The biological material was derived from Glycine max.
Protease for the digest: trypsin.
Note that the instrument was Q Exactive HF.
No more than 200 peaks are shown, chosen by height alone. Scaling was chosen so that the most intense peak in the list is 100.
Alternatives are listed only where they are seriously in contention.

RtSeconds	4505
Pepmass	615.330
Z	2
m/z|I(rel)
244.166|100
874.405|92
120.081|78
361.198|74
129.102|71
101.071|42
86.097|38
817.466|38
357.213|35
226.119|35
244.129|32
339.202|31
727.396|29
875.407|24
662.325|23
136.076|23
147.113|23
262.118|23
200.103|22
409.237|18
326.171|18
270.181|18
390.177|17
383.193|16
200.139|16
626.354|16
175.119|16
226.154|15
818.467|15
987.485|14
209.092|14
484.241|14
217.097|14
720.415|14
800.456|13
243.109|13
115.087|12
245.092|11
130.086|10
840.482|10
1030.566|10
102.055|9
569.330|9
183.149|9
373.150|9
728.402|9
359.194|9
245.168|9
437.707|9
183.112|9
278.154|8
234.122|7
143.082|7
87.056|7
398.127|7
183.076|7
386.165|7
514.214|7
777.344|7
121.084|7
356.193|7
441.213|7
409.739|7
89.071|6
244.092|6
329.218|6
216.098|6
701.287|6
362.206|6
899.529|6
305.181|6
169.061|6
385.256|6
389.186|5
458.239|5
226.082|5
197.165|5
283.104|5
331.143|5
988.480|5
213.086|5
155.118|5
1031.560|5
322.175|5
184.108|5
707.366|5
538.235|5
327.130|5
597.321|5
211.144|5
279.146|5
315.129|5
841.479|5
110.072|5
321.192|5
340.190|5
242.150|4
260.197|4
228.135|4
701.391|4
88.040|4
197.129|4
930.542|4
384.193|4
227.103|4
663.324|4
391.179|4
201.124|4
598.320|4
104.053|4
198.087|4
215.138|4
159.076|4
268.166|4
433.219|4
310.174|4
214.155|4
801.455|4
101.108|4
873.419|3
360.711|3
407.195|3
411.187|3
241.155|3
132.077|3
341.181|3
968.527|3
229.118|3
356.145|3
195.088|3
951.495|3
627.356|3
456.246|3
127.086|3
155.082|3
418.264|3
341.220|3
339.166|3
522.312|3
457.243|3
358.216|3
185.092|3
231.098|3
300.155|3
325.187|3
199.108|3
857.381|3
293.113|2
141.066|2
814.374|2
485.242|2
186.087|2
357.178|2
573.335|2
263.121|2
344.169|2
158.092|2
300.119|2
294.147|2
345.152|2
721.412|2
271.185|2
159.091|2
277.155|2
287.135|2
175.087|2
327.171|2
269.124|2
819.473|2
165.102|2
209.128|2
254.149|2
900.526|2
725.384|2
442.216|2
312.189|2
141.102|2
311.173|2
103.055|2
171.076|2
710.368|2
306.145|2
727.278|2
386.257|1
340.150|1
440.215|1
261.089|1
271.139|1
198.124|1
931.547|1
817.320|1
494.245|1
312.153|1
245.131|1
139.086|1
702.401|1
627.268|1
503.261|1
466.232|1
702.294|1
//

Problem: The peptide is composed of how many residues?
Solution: A total of 11 residues.

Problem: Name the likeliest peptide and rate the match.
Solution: FNQLTGPIDPK (0.99)

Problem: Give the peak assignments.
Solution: 147.11: y1 +K; 244.17: y2 +P; 359.19: y3 +D; 569.33: y5 +PI; 626.35: y6 +G; 727.40: y7 +T; 840.48: y8 +L; 262.12: b2 +FN; 390.18: b3 +Q; 503.26: b4 +L; 129.10: y1-H2O; 130.09: y1-NH3; 226.15: y2-H2O; 341.18: y3-H2O; 710.37: y7-NH3; 245.09: b2-NH3; 373.15: b3-NH3; 234.12: a2; 268.17: internal GPI; 326.17: internal PID; 356.19: internal NQL; 383.19: internal GPID; 457.24: internal NQLT; 86.10: immonium L/I; 87.06: immonium N; 88.04: immonium D; 101.07: immonium Q; 101.11: immonium K; 120.08: immonium F; 121.08: immonium F iso1; 245.17: y2 iso1; 263.12: b2 iso1; 327.17: internal PID iso1; 384.19: internal GPID iso1; 391.18: b3 iso1; 627.36: y6 iso1; 728.40: y7 iso1; 841.48: y8 iso1